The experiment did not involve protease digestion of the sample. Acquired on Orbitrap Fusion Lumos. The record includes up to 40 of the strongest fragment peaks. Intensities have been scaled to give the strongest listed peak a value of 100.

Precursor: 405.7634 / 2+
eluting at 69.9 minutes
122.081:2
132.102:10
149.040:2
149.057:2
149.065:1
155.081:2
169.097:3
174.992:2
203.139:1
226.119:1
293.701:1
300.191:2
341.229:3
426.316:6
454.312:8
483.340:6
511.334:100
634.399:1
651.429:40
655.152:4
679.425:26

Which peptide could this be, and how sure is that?
1. RALLGPAL (prob. 0.99)

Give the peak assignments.
y1 (132.10) | internal GP (155.08) | internal PA (169.10) | y2 (203.14) | internal GPA (226.12) | y3 (300.19) | b3 (341.23) | a4 (426.32) | b4 (454.31) | a5 (483.34) | b5 (511.33) | a7 (651.43) | b7 (679.43)

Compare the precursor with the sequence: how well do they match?
The error is -0.1 ppm, given a calculated m/z of 405.7634.

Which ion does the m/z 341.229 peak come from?
For m/z 341.229, the assignment is b3: the first 3 residues (RAL), charge 1+.

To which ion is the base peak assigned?
The identity of the m/z 511.334 peak is b5: the first 5 residues (RALLG), charge 1+.

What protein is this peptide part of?
Replication factor C subunit 2 (RFC2, P35250), residues 91 to 98.